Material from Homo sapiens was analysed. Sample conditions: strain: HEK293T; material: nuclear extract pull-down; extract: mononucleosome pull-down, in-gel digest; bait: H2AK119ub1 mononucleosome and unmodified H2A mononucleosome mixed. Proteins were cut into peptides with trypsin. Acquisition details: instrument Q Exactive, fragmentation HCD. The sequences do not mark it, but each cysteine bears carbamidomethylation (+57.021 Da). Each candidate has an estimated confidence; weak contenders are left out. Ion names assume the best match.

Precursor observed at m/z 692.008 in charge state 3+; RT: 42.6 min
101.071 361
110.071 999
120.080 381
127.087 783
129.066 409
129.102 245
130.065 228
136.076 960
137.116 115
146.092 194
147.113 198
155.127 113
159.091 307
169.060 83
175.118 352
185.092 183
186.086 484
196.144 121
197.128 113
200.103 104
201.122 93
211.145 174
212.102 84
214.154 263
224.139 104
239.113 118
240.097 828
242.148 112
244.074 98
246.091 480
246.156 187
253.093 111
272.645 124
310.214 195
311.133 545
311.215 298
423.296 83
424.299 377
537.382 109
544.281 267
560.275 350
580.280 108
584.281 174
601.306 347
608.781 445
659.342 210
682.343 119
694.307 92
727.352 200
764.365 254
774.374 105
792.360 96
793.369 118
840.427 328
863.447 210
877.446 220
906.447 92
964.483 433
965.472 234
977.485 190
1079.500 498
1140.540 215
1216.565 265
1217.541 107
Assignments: a1 (101.071), immonium H (110.071), immonium F (120.080), immonium Y (136.076), y1 (175.118), int(QA) (200.103), int(SL) (201.122), int(GPG) (212.102), b2-18 (239.113), b2-17 (240.097), int(HN[Deamidated]) (253.093), y5(2+) (272.645), b3-17 (311.133), y5 (544.281), b6-18 (580.280), y6-17 (584.281), y6 (601.306), y11(2+) (608.781), b7-18 (727.352), y7 (764.365), y14(2+) (774.374), b8-18 (840.427), y8 (877.446), y9 (964.483), b9-18 (977.485), y10 (1079.500), y11 (1216.565)
Possible sequences:
- QQAAQAFIHN[Deamidated]SLYGPGTNR | 98%
Formula: C90H136N28O29
Backbone bonds with an ion: 9 of 18
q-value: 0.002
Residues the ladder does not order: Q1-Q5, A6-I8, P15-N18